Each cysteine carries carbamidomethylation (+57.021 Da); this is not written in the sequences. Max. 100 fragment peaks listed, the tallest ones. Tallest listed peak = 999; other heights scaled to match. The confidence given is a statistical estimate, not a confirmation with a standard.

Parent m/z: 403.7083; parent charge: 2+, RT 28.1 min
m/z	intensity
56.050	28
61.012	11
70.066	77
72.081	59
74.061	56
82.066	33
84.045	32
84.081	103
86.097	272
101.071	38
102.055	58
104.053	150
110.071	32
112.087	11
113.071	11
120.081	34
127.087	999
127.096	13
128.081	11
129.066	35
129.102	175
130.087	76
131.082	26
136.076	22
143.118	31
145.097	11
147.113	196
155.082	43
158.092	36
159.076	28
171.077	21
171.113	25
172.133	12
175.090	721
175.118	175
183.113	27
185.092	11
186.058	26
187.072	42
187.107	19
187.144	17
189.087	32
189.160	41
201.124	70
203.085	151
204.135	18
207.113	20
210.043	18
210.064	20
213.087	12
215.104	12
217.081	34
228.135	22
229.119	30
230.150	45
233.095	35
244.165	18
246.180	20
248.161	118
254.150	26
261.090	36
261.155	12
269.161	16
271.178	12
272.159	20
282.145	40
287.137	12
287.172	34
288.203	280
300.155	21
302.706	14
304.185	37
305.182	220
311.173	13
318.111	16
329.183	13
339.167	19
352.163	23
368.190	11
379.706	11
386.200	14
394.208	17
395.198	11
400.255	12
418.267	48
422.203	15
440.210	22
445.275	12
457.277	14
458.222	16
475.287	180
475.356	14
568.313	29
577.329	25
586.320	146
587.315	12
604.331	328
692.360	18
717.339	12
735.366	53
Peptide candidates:
* AMEGLGTK (confident)
Modifications: none
Elemental formula: C33H59N9O12S
Calculated monoisotopic mass: 805.4004 Da
Precursor mass error: +2.1 ppm
Intensity explained: 57%
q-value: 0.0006
Protein: Annexin (nex-2, Q27512)
Species: Caenorhabditis elegans
Fragment assignments: 74.06 = T immonium, 84.05 = E-H2O immonium, 84.08 = K-NH3 immonium, 86.10 = L/I immonium, 102.06 = E immonium, 104.05 = M immonium, 129.10 = y_1-H2O, 130.09 = y_1-NH3, 131.08 = int(GT-CO), 143.12 = int(GL-CO), 147.11 = y_1, 159.08 = int(GT), 171.11 = int(GL), 175.09 = a_2, 187.07 = int(EG), 201.12 = y_4-NH3 2+, 203.09 = b_2, 228.14 = int(GLG), 230.15 = y_2-H2O, 233.10 = int(ME-CO), 248.16 = y_2, 254.15 = int(LGT-H2O), 261.09 = int(ME), 272.16 = int(LGT), 282.15 = int(EGL-H2O), 287.17 = y_3-H2O, 300.16 = int(EGL), 305.18 = y_3, 318.11 = int(MEG), 329.18 = int(GLGT), 368.19 = y_7 2+, 395.20 = precursor-NH3 2+, 400.26 = y_4-H2O, 418.27 = y_4, 457.28 = y_5-H2O, 475.29 = y_5, 586.32 = y_6-H2O, 604.33 = y_6, 735.37 = y_7

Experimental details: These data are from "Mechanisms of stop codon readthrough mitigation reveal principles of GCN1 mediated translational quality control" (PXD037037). Species listed for the study: Caenorhabditis elegans and Homo sapiens. Proteins were proteolysed with trypsin. Recorded with HCD fragmentation (instrument: Q Exactive HF).